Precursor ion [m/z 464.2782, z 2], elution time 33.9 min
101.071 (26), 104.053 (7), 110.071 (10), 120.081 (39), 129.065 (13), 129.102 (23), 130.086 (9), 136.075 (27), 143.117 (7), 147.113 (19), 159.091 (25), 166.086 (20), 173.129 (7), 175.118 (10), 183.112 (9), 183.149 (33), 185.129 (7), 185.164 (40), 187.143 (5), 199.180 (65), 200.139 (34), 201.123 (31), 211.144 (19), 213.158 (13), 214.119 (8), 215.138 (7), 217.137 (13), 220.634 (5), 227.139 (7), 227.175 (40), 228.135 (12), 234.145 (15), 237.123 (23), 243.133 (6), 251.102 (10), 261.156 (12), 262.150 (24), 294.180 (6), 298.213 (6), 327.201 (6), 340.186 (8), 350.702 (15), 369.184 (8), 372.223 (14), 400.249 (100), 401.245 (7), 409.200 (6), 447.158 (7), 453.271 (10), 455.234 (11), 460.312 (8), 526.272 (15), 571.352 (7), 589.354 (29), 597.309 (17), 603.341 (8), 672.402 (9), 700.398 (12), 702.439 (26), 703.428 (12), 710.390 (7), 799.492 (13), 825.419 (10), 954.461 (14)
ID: GAPLELLSK (confidence 0.99)
PTMs: none
Formula: C42H74N10O13
Mass error: -2.0 ppm
Share of listed intensity explained: 28%
Backbone bonds with an ion: 6 of 8
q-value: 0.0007
Measured neutral mass: 926.542 Da
Residues whose order the peaks leave open: G1-A2
Interpreted peaks: 101.07 -> a2 | 129.07 -> b2 | 129.10 -> y1-H2O | 130.09 -> y1-NH3 | 147.11 -> y1 | 234.15 -> y2 | 340.19 -> int. PLE | 400.25 -> y7++ | 453.27 -> int. PLEL | 460.31 -> y4 | 589.35 -> y5 | 702.44 -> y6 | 799.49 -> y7
Looks chimeric with: IVNLEDLAAGHNK (3+), giving 213.16 -> b2 | 261.16 -> y2 | 327.20 -> b3 | 455.23 -> y4 | 526.27 -> y5 | 597.31 -> y6 | 710.39 -> y7 | 825.42 -> y8 | 954.46 -> y9

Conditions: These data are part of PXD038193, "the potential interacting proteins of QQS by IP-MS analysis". The sample was prepared from Arabidopsis thaliana. Proteolysis was carried out with trypsin. The spectra come from LTQ, and fragmentation was by HCD.